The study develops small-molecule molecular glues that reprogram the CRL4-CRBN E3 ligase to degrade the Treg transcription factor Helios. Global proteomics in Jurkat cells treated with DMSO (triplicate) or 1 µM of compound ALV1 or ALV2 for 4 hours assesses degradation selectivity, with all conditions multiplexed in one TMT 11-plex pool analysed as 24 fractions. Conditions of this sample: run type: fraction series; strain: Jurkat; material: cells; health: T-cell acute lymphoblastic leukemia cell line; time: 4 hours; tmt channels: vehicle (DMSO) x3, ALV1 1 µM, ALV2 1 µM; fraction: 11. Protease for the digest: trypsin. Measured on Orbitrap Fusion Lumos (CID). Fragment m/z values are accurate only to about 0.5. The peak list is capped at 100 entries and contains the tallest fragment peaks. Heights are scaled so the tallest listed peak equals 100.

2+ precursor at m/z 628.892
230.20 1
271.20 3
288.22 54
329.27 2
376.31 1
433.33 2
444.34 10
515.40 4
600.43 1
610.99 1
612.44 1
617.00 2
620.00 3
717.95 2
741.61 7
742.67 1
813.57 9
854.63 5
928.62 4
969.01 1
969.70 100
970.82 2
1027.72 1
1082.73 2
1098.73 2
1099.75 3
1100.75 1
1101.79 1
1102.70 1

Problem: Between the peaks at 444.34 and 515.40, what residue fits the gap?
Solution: They sit 71.06 apart, and that matches alanine (A) (residue mass 71.04).

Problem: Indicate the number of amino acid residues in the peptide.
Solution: A total of 9 residues.

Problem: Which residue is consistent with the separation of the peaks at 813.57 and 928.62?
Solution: Observed 115.05, residue mass 115.03, matched to aspartate (D).

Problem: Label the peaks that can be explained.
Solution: {"y2 +LR": 288.22, "y7": 813.57, "y8 +D": 928.62, "b1 +[TMT6plex]-V": 329.27, "b2 +D": 444.34, "b3 +A": 515.40, "b5 +LL": 741.61, "b6 +L": 854.63, "b7 +D": 969.70, "b8 +L": 1082.73, "y2-NH3": 271.20, "precursor-H2O^2": 620.00, "b5 iso1": 742.67, "b7 iso1": 970.82}

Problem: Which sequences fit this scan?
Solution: [TMT6plex]-VDALLLDLR
Reliability: 0.99
Other candidates: none in contention